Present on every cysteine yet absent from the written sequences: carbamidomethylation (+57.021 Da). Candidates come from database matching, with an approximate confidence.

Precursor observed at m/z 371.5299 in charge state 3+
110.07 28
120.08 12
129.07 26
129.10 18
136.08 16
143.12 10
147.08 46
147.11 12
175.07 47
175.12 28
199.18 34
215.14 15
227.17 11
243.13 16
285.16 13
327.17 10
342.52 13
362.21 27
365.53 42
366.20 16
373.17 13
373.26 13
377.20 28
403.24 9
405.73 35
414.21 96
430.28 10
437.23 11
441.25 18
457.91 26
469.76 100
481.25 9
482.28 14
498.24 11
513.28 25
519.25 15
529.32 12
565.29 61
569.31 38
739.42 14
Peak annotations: 175.12 = y1, 482.28 = y4, 569.31 = y5, 285.16 = y5^2+, 739.42 = y7, 405.73 = y8^2+, 441.25 = y9^2+, 469.76 = y10^2+, 513.28 = y11^2+, 342.52 = y11^3+, 175.07 = b2, 147.08 = a2, 365.53 = prec-H2O^3+, 129.07 = int(GA), 110.07 = imm. H
Hits:
1. SSGAAGLSGLHR	confident, 99%
Mods: none | Chemical formula: C45H77N17O16 | Share of listed intensity explained: 49% | Bond coverage: 8 of 11 | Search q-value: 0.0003 | Protein match: Protein polybromo-1 (PBRM1, Q86U86) | Location: 934-945 | Precursor neutral mass: 1111.568 Da

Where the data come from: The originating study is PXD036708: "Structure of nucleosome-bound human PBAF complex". Derived from Homo sapiens. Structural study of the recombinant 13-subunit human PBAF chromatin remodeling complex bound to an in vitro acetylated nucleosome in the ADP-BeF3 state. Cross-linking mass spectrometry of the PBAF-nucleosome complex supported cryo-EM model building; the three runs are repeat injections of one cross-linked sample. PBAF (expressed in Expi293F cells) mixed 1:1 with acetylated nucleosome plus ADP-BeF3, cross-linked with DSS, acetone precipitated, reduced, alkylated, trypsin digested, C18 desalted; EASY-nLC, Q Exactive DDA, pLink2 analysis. Sample conditions: strain: Expi293F; material: purified recombinant PBAF complex bound to acetylated nucleosome; treatment: DSS cross-linking with ADP-BeF3. For digestion, trypsin was used. Instrument and fragmentation method: Q Exactive, HCD.